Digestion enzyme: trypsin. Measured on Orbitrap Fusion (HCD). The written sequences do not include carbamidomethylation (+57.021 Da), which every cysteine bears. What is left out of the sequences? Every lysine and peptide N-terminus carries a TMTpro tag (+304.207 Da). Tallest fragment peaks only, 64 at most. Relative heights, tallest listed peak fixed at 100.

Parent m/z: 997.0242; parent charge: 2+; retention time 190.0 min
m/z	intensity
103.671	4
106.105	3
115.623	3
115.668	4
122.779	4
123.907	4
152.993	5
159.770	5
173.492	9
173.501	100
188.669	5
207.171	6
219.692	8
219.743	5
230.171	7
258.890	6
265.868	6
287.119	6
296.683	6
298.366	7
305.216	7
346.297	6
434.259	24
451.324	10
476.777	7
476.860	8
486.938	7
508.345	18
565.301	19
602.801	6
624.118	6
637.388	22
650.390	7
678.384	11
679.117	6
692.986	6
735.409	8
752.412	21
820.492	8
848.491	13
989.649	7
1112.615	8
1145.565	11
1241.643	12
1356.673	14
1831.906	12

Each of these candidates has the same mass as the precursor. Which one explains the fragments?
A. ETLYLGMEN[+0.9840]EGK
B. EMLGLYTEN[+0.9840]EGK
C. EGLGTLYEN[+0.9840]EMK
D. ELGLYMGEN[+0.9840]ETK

Result: B, EMLGLYTEN[+0.9840]EGK. Count the b and y ions that match: 8 for A, 12 for B, 2 for C and 2 for D.

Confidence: very strong, 99%
Fragment ions:
305.216,whole tag
434.259,b1
451.324,y1
508.345,y2
565.301,b2
637.388,y3
650.390,a3
678.384,b3
735.409,b4
752.412,y4
820.492,a5
848.491,b5
1145.565,y7
1241.643,b8
1356.673,b9